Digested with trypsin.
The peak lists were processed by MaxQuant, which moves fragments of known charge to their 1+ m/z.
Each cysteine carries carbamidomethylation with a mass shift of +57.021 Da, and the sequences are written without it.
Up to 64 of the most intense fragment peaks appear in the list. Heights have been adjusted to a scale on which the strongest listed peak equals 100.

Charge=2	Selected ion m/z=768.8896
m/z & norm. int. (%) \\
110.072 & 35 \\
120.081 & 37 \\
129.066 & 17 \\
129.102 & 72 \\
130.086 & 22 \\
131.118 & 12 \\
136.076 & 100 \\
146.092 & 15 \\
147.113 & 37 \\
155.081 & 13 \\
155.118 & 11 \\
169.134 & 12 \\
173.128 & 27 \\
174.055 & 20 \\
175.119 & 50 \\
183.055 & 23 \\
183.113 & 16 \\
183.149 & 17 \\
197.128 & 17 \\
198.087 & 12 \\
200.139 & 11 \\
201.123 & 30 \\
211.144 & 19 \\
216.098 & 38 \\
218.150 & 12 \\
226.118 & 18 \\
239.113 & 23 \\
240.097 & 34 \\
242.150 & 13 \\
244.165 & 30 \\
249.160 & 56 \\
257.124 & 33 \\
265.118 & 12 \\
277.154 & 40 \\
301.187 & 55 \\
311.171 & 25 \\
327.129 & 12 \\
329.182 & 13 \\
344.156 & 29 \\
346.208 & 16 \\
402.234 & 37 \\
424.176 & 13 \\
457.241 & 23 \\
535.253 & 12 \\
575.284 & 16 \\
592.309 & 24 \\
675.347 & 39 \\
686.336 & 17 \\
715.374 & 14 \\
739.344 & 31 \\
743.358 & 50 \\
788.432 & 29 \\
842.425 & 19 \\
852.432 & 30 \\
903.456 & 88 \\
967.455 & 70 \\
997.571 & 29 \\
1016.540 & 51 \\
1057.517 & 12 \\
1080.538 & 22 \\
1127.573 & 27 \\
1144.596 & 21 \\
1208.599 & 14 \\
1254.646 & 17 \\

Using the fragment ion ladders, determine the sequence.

Taking the precursor at m/z 768.8896 with its charge of 2+, we get a neutral mass of 1535.765 Da.

From a start of water plus a proton (19.018), the y ions read from the C-terminal end:
y1 147.113: +128.095 = K
y2 244.165: +97.052 = P
y3 301.187: +57.022 = G
y4 402.234: +101.047 = T
y5 592.309: +190.075 = W(+3.99)
y6 739.344: +147.035 = M(+15.99)
y7 852.432: +113.088 = L/I
y8 967.455: +115.023 = D
y9 1080.538: +113.083 = L/I
y10 1208.599: +128.061 = Q
Subtract the last y ion from the whole peptide (MH+): 328.17 = residues left unassigned

b ions in order from the N-terminus, measured from a proton (1.007):
b2 201.123: +200.116 = a gap (could be L/I + S, or T + V, in either order)
b3 329.182: +128.059 = Q
b4 457.241: +128.059 = Q

Reading, N- to C-terminus: <200.116>QQLDLM[Oxidation]W[Trp->Kynurenin]TGPK (unresolved stretches are given as masses). Leu and Ile weigh the same, so both are written L.

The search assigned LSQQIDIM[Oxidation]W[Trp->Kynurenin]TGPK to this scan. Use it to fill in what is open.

200.116: LS, 200.116 by calculation
Whole peptide: calculated 1535.765 Da, measured 1535.765.

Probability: 90%
Interpreted peaks: 129.102 y1-H2O, 130.086 y1-NH3, 147.113 y1, 173.128 a2, 183.113 b2-H2O, 201.123 b2, 244.165 y2, 301.187 y3, 311.171 b3-H2O, 329.182 b3, 344.156 internal-SQQ, 402.234 y4, 457.241 b4, 575.284 y5-NH3, 592.309 y5, 675.347 y6-CH4SO, 739.344 y6, 788.432 y7-CH4SO, 852.432 y7, 903.456 y8-CH4SO, 967.455 y8, 1016.540 y9-CH4SO, 1080.538 y9, 1144.596 y10-CH4SO, 1208.599 y10